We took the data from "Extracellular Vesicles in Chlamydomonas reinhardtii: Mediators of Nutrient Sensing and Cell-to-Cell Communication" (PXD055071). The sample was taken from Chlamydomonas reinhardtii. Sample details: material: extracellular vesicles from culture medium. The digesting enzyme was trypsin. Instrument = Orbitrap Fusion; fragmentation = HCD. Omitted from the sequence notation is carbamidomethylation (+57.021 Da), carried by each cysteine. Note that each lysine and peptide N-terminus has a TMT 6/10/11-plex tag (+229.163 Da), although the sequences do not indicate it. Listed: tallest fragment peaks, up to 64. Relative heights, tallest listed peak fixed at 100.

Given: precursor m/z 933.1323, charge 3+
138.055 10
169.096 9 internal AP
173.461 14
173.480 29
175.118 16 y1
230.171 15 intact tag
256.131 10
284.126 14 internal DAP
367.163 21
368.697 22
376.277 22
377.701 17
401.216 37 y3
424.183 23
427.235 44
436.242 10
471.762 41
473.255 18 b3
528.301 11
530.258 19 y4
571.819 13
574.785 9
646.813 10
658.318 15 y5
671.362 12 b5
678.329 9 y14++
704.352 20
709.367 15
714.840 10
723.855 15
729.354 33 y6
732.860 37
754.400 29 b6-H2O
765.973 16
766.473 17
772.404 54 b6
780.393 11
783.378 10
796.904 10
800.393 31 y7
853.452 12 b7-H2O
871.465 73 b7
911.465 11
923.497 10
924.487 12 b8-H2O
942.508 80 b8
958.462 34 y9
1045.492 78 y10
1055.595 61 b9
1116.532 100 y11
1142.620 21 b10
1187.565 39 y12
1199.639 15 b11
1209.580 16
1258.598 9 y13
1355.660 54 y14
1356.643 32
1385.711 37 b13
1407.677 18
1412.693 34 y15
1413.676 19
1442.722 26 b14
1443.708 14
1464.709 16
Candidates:
1) GDAPTTVALSGGEGPAAASSAAAQEPER, almost certain
Elemental formula: C113[13C]4H190N33[15N]O45 | Theoretical neutral mass: 2796.3729 Da | Explained intensity: 62% | Cleavages seen: 21 of 27 | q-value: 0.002 | Protein match: JmjC domain-containing protein (CHLRE_03g175750v5, A0A2K3DXE4) | Taxon: Chlamydomonas reinhardtii | Observed mass: 2796.375 Da | Stretches of unproven order: G1-A3, P4-T5, G12-E13, S20-A21, P26-E27